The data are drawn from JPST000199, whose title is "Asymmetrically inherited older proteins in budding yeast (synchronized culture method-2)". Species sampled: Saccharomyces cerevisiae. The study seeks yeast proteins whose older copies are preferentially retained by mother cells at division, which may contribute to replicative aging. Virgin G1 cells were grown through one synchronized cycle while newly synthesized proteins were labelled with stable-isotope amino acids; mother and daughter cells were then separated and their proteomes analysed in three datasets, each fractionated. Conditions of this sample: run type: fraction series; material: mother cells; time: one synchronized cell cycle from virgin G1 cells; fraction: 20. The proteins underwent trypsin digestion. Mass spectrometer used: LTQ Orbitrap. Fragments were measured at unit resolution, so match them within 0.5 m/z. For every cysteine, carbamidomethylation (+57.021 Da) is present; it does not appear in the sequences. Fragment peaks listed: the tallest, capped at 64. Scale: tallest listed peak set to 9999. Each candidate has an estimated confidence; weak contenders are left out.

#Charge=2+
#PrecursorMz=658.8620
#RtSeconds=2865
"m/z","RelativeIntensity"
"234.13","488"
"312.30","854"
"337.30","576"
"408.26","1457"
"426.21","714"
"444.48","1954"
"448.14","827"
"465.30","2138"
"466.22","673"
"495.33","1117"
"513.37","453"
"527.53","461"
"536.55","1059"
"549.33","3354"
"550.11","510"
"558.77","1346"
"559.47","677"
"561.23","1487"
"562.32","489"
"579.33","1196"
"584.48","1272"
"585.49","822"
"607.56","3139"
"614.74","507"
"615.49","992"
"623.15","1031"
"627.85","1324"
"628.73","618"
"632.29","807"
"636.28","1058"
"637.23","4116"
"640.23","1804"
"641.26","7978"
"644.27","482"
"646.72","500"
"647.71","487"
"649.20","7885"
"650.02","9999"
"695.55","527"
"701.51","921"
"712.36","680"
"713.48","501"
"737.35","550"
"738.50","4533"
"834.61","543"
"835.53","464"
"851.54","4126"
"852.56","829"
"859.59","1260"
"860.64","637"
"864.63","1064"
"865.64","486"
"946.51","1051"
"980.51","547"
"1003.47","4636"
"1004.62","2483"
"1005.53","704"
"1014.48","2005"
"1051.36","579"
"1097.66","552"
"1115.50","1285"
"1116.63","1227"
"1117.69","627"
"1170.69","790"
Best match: SNTYITTAGAALK(+6.02) - confident
Modified residues: a heavy SILAC label on K13
Chemical formula: C51[13C]6H95N15O20
Explained intensity: 44%
Cleavages seen: 11 of 12
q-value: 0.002
Protein: Cysteine--tRNA ligase (YNL247W, P53852)
Residues: 546-558
Taxon: Saccharomyces cerevisiae
Peak identities: 337.30: y3, 408.26: y4, 426.21: y9^2, 448.14: b4-H2O, 465.30: y5, 536.55: y6, 549.33: y11-H2O^2, 558.77: y11^2, 561.23: b5-H2O, 579.33: b5, 615.49: y12^2, 637.23: y7, 650.02: p-H2O^2, 738.50: y8, 851.54: y9, 852.56: y9 M+1, 980.51: b10, 1014.48: y10, 1051.36: b11, 1097.66: y11-H2O, 1115.50: y11